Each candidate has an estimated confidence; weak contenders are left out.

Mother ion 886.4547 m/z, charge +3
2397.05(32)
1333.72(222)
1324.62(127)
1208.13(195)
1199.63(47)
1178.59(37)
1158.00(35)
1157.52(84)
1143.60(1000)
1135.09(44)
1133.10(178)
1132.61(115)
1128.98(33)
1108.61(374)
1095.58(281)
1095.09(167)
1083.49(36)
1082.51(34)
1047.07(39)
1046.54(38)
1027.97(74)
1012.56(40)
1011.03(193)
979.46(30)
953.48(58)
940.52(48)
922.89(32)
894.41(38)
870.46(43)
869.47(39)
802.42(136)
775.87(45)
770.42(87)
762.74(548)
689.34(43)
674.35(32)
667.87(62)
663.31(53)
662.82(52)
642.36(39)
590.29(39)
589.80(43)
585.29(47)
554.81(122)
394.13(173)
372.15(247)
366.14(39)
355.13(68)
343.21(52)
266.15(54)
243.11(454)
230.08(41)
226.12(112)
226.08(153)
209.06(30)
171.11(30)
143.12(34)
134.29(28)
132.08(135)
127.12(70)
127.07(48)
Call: no reliable match

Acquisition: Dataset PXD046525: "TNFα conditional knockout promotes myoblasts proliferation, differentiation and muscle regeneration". Organism: Mus musculus. Sample conditions: material: primary myoblasts; genotype: floxed control (Tnf flox); time: 2 days differentiation; extract: cytoplasmic protein fraction. The digest was prepared with trypsin. The mass spectrometer used was Orbitrap Exploris 480, with HCD as the fragmentation method.